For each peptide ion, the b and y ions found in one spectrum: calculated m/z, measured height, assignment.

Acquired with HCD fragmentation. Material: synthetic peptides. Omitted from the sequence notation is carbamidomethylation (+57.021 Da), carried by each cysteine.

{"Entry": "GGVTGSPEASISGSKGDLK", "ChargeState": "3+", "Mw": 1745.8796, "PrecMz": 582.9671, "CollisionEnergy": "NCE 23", "mz_values": [214.1186,260.1969,315.1663,372.1878,459.2198,644.8408,688.3568,716.8676,744.3522,767.3914,791.4258,816.9256,991.5419], "intensity_values": [12,9,17,3,4,40,19,77,2,100,3,2,1], "ann": ["b3","y2","b4","b5","b6","y13²⁺","y14²⁺","y15²⁺","b17²⁺","y16²⁺","y8","y17²⁺","y10"]}

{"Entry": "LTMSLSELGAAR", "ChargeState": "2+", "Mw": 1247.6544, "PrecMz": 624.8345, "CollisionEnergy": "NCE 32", "mz_values": [175.1190,215.1390,246.1561,317.1932,374.2146,433.2115,487.2987,517.7686,546.2956,616.3413,703.3734,816.4574,903.4894,1034.5299,1135.5776], "intensity_values": [9,38,4,5,27,7,27,2,2,26,100,41,84,62,12], "ann": ["y1","b2","y2","y3","y4","b4","y5","y10²⁺","b5","y6","y7","y8","y9","y10","y11"]}

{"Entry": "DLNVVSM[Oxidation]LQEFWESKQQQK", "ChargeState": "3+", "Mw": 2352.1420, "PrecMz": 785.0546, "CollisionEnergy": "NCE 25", "mz_values": [229.1183,343.1612,442.2296,541.2980,604.8066,669.3279,733.3572,746.4155,789.8992,863.4169,906.9329,956.4671,1006.0013,1061.5375,1063.0228,1208.6058,1337.6484,1465.7070], "intensity_values": [13,29,18,3,1,2,3,2,5,7,70,100,20,2,22,3,1,1], "ann": ["b2","b3","b4","b5","y9²⁺","y10²⁺","y11²⁺","y6","y12²⁺","y13²⁺","y14²⁺","y15²⁺","y16²⁺","y8","y17²⁺","y9","y10","y11"]}

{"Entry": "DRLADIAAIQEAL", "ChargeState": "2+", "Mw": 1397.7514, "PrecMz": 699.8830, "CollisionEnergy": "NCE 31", "mz_values": [132.1019,203.1390,332.1816,378.2060,413.7245,456.2565,460.2402,470.2665,534.2958,571.2834,573.3243,598.8171,684.3675,755.4046,826.4418,939.5258,1067.5844,1196.6270,1267.6641], "intensity_values": [17,19,5,12,25,5,7,19,4,14,2,21,12,28,100,68,26,14,4], "ann": ["y1","y2","y3","b7²⁺","b8²⁺","b4","y4","b9²⁺","b10²⁺","b5","y5","b11²⁺","b6","b7","b8","b9","b10","b11","b12"]}

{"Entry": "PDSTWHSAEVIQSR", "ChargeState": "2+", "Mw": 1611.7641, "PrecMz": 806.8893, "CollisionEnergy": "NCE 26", "mz_values": [262.1510,300.1190,390.2096,401.1667,503.2936,513.7700,587.2460,602.3621,606.8096,657.3335,700.8495,724.3049,731.4046,758.3630,802.4418,811.3369,889.4738,1011.4166,1026.5327,1110.4851,1212.6119], "intensity_values": [8,14,11,12,22,8,25,12,20,10,93,45,12,22,38,16,96,14,100,12,30], "ann": ["y2","b3","y3","b4","y4","y9²⁺","b5","y5","y10²⁺","y11²⁺","y12²⁺","b6","y6","y13²⁺","y7","b7","y8","b9","y9","b10","y10"]}

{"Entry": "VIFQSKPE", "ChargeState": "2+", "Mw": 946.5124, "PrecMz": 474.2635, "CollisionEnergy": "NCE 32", "mz_values": [148.0604,213.1598,245.1132,294.6530,360.2282,368.1872,373.2082,460.2402,588.2988,735.3672,848.4512], "intensity_values": [11,70,100,2,3,19,23,60,36,97,4], "ann": ["y1","b2","y2","y5²⁺","b3","y6²⁺","y3","y4","y5","y6","y7"]}

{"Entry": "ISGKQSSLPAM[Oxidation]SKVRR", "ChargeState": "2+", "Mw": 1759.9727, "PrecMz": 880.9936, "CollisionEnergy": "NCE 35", "mz_values": [175.1190,201.1234,331.2201,386.2398,430.2885,514.2984,537.3160,558.3834,580.8320,601.3304,645.4155,688.3624,780.9355,792.4509,801.4465,824.4516,863.4880,960.5408,1247.6888,1586.8683], "intensity_values": [100,5,7,18,3,37,4,10,4,22,10,22,14,36,35,7,13,21,6,8], "ann": ["y1","b2","y2","b4","y3","b5","y9²⁺","y4","y10²⁺","b6","y5","b7","y14²⁺","y6","b8","y15²⁺","y7","y8","y11","b15"]}

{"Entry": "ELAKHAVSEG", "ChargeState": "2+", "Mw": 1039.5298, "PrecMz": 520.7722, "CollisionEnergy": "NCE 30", "mz_values": [292.1139,399.7089,418.7349,456.2509,650.3621,749.4304,798.4105,836.4625], "intensity_values": [83,40,37,46,49,100,86,37], "ann": ["y3","y8²⁺","b8²⁺","y9²⁺","b6","b7","y8","b8"]}